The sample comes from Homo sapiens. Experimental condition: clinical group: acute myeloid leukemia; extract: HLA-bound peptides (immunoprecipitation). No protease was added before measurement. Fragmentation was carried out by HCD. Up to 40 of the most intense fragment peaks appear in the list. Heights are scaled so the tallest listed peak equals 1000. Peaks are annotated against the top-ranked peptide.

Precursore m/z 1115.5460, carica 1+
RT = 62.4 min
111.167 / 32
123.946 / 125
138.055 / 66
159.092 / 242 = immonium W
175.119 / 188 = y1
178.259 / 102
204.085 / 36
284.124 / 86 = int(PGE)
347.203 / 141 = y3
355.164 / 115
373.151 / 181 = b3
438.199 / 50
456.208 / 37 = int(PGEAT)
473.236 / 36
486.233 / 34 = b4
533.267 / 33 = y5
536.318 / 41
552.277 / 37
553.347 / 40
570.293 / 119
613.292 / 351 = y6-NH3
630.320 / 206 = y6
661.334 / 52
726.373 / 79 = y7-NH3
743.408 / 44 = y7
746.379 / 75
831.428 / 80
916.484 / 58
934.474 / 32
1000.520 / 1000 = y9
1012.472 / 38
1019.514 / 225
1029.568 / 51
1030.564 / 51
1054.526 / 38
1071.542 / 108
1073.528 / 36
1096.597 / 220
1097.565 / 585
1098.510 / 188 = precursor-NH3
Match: DAWLPGEATR - very strong, 99%
Mods: none
Formula: C49H74N14O16
Calculated mass: 1114.5407 Da
Taxon: Homo sapiens
Precursor neutral mass: 1114.539 Da
Stretches of unproven order: A2-W3, G6-E7, A8-T9